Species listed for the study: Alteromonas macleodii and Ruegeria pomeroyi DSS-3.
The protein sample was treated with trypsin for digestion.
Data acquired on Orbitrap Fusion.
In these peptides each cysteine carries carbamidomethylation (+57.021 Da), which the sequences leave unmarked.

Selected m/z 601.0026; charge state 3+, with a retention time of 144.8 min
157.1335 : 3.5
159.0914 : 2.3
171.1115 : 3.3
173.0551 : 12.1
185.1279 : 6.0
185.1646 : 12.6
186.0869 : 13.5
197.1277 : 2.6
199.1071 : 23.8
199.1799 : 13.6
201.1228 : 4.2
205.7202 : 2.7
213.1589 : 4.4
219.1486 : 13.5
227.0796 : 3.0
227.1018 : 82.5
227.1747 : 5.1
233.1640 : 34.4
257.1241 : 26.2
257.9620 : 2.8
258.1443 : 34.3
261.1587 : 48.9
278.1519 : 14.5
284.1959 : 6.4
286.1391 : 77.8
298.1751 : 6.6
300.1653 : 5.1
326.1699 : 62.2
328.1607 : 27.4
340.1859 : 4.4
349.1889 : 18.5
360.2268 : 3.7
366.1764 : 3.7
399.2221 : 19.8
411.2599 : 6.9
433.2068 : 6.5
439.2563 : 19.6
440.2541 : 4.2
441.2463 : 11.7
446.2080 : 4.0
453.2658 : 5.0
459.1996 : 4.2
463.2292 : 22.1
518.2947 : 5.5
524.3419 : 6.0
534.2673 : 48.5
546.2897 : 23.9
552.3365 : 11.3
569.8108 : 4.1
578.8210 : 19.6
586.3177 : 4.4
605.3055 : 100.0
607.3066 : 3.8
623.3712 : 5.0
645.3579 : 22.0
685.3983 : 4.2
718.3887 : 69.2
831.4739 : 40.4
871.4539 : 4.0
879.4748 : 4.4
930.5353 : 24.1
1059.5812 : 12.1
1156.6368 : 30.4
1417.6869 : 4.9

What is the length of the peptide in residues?
It has 17 residues.

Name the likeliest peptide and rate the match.
DGILFVPEVLLAANAMK
Certainty: 99%
Other contenders: none

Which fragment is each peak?
  157.1335 int(LA-CO)
  171.1115 int(GI)
  173.0551 b2
  185.1279 int(LA)
  185.1646 int(VL-CO)
  186.0869 int(AN)
  197.1277 int(VP)
  199.1071 int(PE-CO)
  199.1799 int(IL-CO)
  213.1589 int(VL)
  227.1018 int(PE)
  227.1747 int(IL)
  233.1640 int(LF-CO)
  257.1241 int(AAN)
  258.1443 a3
  261.1587 int(LF)
  278.1519 y2
  284.1959 int(GIL)
  286.1391 b3
  326.1699 int(VPE)
  328.1607 int(AANA)
  349.1889 y3
  360.2268 int(LFV)
  399.2221 b4
  439.2563 int(PEVL)
  446.2080 y4-NH3
  463.2292 y4
  518.2947 a5
  534.2673 y5
  546.2897 b5
  552.3365 int(PEVLL)
  569.8108 y11-H2O++
  578.8210 y11++
  605.3055 y6
  623.3712 int(PEVLLA)
  645.3579 b6
  718.3887 y7
  831.4739 y8
  871.4539 b8
  930.5353 y9
  1059.5812 y10
  1156.6368 y11